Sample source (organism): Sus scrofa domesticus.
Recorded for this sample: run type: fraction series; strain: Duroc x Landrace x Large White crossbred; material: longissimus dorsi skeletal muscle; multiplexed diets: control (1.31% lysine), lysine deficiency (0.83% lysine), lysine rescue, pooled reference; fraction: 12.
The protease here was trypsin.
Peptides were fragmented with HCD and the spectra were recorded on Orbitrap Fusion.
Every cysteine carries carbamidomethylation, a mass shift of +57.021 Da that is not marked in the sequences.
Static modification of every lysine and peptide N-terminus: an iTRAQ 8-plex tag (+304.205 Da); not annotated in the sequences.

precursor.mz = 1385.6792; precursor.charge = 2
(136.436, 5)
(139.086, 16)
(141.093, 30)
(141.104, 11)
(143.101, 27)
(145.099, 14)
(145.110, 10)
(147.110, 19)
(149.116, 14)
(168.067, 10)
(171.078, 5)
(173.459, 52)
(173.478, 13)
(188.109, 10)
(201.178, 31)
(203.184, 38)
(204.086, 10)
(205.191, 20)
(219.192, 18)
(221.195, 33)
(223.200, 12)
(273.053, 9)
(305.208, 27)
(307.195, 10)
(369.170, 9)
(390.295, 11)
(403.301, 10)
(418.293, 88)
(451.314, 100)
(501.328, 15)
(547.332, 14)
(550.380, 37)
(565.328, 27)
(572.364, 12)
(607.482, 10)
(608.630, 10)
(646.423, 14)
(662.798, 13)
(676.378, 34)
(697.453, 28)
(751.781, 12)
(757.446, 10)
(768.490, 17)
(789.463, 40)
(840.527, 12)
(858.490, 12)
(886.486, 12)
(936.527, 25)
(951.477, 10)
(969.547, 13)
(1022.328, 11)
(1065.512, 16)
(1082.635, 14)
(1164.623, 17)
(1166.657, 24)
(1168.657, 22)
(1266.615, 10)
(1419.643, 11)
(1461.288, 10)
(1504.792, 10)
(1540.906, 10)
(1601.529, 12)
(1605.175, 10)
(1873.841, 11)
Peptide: LM(+15.99)AGQEDSNGCINYEAFVK
Certainty: firm
PTMs: oxidation on M2
Formula: C105[13C]14H188N30[15N]2O39S2
Matched intensity: 35%
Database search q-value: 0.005
Observed mass: 2769.344 Da
Fragment ions: 390.295 a(1), 418.293 b(1), 451.314 y(1), 501.328 b(2)-CH4SO, 547.332 b(2)-H2O, 550.380 y(2), 565.328 b(2), 572.364 b(3)-CH4SO, 697.453 y(3), 757.446 b(5)-CH4SO, 768.490 y(4), 886.486 b(6)-CH4SO, 1065.512 b(7), 1266.615 b(9), 1419.643 b(11)-CH4SO, 1504.792 y(10), 1873.841 b(14)